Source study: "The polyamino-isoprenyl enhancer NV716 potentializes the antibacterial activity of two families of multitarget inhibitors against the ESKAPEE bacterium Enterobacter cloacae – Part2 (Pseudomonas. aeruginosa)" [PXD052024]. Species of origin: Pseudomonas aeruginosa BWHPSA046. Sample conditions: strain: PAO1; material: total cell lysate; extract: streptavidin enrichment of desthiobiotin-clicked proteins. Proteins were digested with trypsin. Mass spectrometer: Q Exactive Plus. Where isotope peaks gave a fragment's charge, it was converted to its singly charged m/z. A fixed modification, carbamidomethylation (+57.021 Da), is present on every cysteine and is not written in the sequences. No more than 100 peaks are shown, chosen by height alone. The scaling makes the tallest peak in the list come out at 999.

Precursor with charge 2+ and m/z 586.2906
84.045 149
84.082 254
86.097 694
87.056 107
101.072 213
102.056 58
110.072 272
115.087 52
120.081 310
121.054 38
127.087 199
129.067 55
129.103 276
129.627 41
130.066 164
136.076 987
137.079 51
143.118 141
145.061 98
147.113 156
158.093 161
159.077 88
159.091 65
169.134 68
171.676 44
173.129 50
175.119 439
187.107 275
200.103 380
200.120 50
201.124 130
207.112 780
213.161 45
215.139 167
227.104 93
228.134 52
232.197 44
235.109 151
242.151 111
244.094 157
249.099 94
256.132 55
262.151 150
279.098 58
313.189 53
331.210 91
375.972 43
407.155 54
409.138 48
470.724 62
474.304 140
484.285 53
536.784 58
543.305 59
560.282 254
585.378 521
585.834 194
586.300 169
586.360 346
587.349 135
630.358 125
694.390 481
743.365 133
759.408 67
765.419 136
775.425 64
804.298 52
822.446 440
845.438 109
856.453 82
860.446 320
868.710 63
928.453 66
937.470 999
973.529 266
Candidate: AYDGAGYLVSR 0.99
PTMs: none
Molecular formula: C52H78N14O17
Calculated mass: 1170.5669 Da
Error: -0.2 ppm
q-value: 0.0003
Protein: 5-oxoprolinase subunit A 2 (pxpA2, Q9I203)
Location: 173-183
Stretches of unproven order: A1-Y2, G6-Y7, L8-V9
Peak labels:
175.119  y1
262.151  y2
474.304  y4
694.390  y6
765.419  y7
822.446  y8
937.470  y9
235.109  b2
407.155  b4
158.093  y1-NH3
207.112  a2
101.072  internal GA-CO
129.067  internal GA
187.107  internal VS
213.161  internal LV
244.094  internal DGA
279.098  internal YD
86.097  imm L/I
136.076  imm Y
137.079  imm Y M+1